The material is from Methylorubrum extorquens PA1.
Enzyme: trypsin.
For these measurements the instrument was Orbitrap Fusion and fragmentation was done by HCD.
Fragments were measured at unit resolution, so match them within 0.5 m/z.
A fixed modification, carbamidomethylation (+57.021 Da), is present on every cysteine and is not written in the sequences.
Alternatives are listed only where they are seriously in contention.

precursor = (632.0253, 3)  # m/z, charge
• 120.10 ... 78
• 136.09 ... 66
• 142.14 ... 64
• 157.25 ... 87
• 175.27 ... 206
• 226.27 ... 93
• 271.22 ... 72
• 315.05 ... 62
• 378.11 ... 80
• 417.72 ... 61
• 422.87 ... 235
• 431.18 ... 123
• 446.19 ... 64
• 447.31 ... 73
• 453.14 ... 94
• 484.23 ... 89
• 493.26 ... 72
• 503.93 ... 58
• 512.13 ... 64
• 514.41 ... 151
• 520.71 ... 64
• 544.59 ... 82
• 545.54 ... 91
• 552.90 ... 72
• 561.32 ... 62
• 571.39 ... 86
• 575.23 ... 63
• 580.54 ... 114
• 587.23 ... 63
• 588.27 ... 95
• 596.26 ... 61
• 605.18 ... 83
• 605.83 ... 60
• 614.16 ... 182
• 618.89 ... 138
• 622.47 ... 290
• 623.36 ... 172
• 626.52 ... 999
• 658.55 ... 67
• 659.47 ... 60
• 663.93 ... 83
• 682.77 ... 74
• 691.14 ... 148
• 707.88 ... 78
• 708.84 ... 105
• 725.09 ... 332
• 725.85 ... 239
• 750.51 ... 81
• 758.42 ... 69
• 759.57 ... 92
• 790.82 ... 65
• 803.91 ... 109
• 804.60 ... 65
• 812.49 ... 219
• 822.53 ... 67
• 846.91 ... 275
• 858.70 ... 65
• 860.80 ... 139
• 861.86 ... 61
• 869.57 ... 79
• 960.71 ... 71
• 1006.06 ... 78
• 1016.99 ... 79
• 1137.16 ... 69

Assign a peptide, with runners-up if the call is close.
NRQDGLAILVRPDSAIR
Chance of being right: 99%

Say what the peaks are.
{"b13²⁺": 725.09, "y15²⁺": 812.49, "y1": 175.27, "y13²⁺": 691.14, "b16²⁺": 860.80, "b11²⁺": 618.89, "b14-H2O²⁺": 759.57, "y1-H2O": 157.25, "b5": 571.39, "b7²⁺": 378.11, "b2²⁺": 136.09, "y4": 446.19, "y5": 561.32, "y11²⁺": 605.83}

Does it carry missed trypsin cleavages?
Missed sites: 1, after R2.